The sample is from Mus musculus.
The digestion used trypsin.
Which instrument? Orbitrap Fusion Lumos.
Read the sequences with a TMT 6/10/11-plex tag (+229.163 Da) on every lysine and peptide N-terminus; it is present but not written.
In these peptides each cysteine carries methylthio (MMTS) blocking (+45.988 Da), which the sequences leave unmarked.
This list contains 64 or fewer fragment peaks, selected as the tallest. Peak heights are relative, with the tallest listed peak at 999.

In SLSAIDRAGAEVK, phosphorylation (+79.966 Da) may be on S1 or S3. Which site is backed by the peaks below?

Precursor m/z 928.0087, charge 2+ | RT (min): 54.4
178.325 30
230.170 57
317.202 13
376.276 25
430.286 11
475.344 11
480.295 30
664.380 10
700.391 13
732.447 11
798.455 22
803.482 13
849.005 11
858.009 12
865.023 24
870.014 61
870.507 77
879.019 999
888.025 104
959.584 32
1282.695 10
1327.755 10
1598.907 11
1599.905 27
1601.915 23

S3 accounts for b1 at 317.202 and b2 at 430.286, which S1 cannot do. The site is S3, and the peptide is written SLS(+79.97)AIDRAGAEVK.

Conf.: almost certain
Explained peaks: cleaved tag 230.17, b1 317.20, y1 376.28, b2 430.29, y2 475.34, y7^2 480.30, y11-H3PO4^2 664.38, y5 732.45, b6-H3PO4 798.46, y6 803.48, precursor-H3PO4^2 879.02, y7 959.58, b11-H3PO4 1282.70, y11-H3PO4 1327.76